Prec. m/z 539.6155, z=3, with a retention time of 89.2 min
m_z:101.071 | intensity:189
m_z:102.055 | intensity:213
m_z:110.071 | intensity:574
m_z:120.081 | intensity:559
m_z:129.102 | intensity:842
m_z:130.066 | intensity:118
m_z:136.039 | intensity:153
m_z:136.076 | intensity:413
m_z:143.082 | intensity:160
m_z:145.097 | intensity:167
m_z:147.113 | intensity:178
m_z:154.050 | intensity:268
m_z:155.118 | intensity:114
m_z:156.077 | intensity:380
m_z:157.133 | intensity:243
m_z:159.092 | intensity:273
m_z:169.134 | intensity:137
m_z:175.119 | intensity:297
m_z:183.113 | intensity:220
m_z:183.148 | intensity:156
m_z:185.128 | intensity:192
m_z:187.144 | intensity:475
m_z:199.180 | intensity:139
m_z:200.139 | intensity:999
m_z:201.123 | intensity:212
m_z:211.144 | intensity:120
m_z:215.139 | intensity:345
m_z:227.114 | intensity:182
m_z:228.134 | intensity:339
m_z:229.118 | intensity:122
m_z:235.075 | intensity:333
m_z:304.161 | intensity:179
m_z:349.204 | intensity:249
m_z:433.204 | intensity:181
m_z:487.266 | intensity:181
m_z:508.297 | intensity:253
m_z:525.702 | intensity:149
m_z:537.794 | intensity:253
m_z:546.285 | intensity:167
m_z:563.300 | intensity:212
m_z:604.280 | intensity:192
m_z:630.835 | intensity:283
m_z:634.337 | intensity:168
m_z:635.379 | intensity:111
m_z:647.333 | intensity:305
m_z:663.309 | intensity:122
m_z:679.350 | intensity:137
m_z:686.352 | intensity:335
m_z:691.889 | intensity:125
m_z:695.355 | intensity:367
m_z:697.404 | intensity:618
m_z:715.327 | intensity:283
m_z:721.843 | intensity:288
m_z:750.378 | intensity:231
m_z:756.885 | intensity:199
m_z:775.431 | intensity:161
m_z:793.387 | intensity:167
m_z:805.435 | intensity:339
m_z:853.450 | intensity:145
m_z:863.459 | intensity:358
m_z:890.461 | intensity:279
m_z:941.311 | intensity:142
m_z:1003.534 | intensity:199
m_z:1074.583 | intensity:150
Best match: NLEWALDKTLEER 99%
Formula: C71H113N19O24; Bonds covered: 11 of 12; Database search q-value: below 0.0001; Taxon: Rhizobium johnstonii; Observed mass: 1615.825 Da; Order taken from the database: N1-L2
Identified fragments:
m_z:101.071 | intensity:189 | assignment:none
m_z:102.055 | intensity:213 | assignment:imm(E)
m_z:110.071 | intensity:574 | assignment:none
m_z:120.081 | intensity:559 | assignment:none
m_z:129.102 | intensity:842 | assignment:none
m_z:130.066 | intensity:118 | assignment:none
m_z:136.039 | intensity:153 | assignment:none
m_z:136.076 | intensity:413 | assignment:none
m_z:143.082 | intensity:160 | assignment:none
m_z:145.097 | intensity:167 | assignment:none
m_z:147.113 | intensity:178 | assignment:none
m_z:154.050 | intensity:268 | assignment:none
m_z:155.118 | intensity:114 | assignment:none
m_z:156.077 | intensity:380 | assignment:none
m_z:157.133 | intensity:243 | assignment:none
m_z:159.092 | intensity:273 | assignment:imm(W)
m_z:169.134 | intensity:137 | assignment:none
m_z:175.119 | intensity:297 | assignment:y1
m_z:183.113 | intensity:220 | assignment:none
m_z:183.148 | intensity:156 | assignment:none
m_z:185.128 | intensity:192 | assignment:none
m_z:187.144 | intensity:475 | assignment:none
m_z:199.180 | intensity:139 | assignment:none
m_z:200.139 | intensity:999 | assignment:a2
m_z:201.123 | intensity:212 | assignment:none
m_z:211.144 | intensity:120 | assignment:none
m_z:215.139 | intensity:345 | assignment:none
m_z:227.114 | intensity:182 | assignment:none
m_z:228.134 | intensity:339 | assignment:b2
m_z:229.118 | intensity:122 | assignment:none
m_z:235.075 | intensity:333 | assignment:none
m_z:304.161 | intensity:179 | assignment:y2
m_z:349.204 | intensity:249 | assignment:none
m_z:433.204 | intensity:181 | assignment:y3
m_z:487.266 | intensity:181 | assignment:none
m_z:508.297 | intensity:253 | assignment:none
m_z:525.702 | intensity:149 | assignment:none
m_z:537.794 | intensity:253 | assignment:y9²⁺
m_z:546.285 | intensity:167 | assignment:y4
m_z:563.300 | intensity:212 | assignment:none
m_z:604.280 | intensity:192 | assignment:none
m_z:630.835 | intensity:283 | assignment:y10²⁺
m_z:634.337 | intensity:168 | assignment:none
m_z:635.379 | intensity:111 | assignment:none
m_z:647.333 | intensity:305 | assignment:y5
m_z:663.309 | intensity:122 | assignment:none
m_z:679.350 | intensity:137 | assignment:none
m_z:686.352 | intensity:335 | assignment:y11-H2O²⁺
m_z:691.889 | intensity:125 | assignment:none
m_z:695.355 | intensity:367 | assignment:y11²⁺
m_z:697.404 | intensity:618 | assignment:none
m_z:715.327 | intensity:283 | assignment:none
m_z:721.843 | intensity:288 | assignment:none
m_z:750.378 | intensity:231 | assignment:none
m_z:756.885 | intensity:199 | assignment:none
m_z:775.431 | intensity:161 | assignment:y6
m_z:793.387 | intensity:167 | assignment:none
m_z:805.435 | intensity:339 | assignment:none
m_z:853.450 | intensity:145 | assignment:none
m_z:863.459 | intensity:358 | assignment:none
m_z:890.461 | intensity:279 | assignment:y7
m_z:941.311 | intensity:142 | assignment:none
m_z:1003.534 | intensity:199 | assignment:y8
m_z:1074.583 | intensity:150 | assignment:y9

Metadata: A ground-truth metaproteomics dataset built to benchmark statistical methods for differential protein abundance. Six microbes were grown in biological quadruplicate under one or two conditions (temperature, light, medium, or closely related strains) and their peptides were mixed at defined ratios into three background matrices (mouse feces, sterile corn root, gnotobiotic mouse feces), giving 13 mixes of different complexity in quadruplicate; pure cultures were also measured. Protease for the digest: trypsin. Acquisition: HCD on Orbitrap Exploris 480.